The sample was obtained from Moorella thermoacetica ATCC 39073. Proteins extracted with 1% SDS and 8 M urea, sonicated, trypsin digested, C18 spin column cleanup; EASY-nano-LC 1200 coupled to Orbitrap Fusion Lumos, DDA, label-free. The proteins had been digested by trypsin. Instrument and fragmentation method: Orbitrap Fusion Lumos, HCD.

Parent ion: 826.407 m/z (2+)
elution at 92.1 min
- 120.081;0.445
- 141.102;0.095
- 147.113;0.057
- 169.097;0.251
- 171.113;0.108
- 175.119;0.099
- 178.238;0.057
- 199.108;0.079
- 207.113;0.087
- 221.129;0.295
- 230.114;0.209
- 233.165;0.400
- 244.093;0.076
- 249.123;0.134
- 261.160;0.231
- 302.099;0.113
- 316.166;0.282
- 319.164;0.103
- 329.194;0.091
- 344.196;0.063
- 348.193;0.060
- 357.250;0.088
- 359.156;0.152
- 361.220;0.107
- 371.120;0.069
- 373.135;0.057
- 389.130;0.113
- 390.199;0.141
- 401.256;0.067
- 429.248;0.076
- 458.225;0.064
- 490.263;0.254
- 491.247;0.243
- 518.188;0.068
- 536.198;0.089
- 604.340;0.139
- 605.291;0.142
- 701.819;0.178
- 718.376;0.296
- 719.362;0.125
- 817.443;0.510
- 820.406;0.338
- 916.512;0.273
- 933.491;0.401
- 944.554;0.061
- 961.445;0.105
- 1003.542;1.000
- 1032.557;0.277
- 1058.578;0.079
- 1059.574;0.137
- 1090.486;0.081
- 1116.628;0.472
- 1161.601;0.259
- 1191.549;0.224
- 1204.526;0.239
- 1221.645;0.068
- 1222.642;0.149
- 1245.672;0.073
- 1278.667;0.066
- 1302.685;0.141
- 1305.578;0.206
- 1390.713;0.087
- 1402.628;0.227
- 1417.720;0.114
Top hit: FSDGEISVVIDESVR (high)
PTMs: none
Explained intensity: 39%
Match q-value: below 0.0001
Order taken from the database: F1-S2, S13-V14
Peak annotations: y1 at 175.119, y3 at 361.220, y4 at 490.263, y5 at 605.291, y6 at 718.376, y7 at 817.443, y8 at 916.512, y9 at 1003.542, y10 at 1116.628, y11 at 1245.672, y12 at 1302.685, y13 at 1417.720, b5 at 536.198, y3-NH3 at 344.196, b5-H2O at 518.188, a2 at 207.113, internal DGE at 302.099, internal SDGE at 389.130, immonium F at 120.081